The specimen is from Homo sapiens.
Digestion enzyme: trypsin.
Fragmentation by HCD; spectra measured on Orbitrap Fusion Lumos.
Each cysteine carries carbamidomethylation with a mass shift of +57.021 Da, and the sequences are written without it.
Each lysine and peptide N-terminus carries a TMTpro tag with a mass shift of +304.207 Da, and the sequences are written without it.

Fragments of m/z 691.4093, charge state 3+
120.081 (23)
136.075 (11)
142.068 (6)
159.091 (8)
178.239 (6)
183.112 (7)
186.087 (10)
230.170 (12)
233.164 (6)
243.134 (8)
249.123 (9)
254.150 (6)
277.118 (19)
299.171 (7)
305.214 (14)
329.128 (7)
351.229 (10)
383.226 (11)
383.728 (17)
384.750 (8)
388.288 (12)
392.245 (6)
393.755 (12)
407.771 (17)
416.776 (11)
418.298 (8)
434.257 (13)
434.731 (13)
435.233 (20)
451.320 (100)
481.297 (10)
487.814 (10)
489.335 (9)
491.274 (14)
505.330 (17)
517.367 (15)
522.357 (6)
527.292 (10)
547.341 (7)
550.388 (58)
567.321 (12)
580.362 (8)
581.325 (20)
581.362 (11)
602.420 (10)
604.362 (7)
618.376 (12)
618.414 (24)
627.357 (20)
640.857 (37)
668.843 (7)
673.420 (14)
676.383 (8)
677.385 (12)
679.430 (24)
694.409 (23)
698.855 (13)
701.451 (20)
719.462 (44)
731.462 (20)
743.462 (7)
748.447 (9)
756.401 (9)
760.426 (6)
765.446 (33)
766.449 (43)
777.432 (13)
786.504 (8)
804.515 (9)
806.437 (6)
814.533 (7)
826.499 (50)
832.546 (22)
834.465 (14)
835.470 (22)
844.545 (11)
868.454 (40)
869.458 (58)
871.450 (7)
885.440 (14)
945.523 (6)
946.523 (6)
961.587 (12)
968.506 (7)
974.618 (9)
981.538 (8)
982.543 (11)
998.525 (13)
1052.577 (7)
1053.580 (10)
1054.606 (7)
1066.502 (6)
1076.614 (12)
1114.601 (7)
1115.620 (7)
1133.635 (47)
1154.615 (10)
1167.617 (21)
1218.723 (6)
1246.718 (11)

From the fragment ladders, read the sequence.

Neutral mass 2071.206 Da (precursor m/z 691.4093, 3+).

From a start of water plus a proton (19.018), the y ions read from the C-terminal end:
y1 451.320: +432.302 = K(+304.21)
y2 550.388: +99.068 = V
y3 679.430: +129.042 = E
y4 826.499: +147.069 = F
Mass difference, last y ion to MH+: 1245.71 = a gap, left open

b series, reading in from the N-terminus, initial value a proton (1.007):
b1 392.245: +391.238 = S with the terminal +304.21
b2 505.330: +113.085 = L/I
b3 618.414: +113.084 = L/I
b4 719.462: +101.048 = T
b5 832.546: +113.084 = L/I
b6 961.587: +129.041 = E
b7 1076.614: +115.027 = D
b8 1133.635: +57.021 = G
b9 1246.718: +113.083 = L/I

SILTIEDGIFEVK is the matched peptide, and its calculated mass is 2071.206 Da. These steps cannot tell L from I.

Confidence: very high
Fragment assignments:
y1	451.32
y2	550.39
y3	679.43
y4	826.50
y9++	677.39
b1	392.25
b2	505.33
b3	618.41
b4	719.46
b5	832.55
b6	961.59
b7	1076.61
b8	1133.64
b9	1246.72
b4-H2O	701.45
b5-H2O	814.53
b8-H2O	1115.62
a9	1218.72
imm F	120.08
whole tag	305.21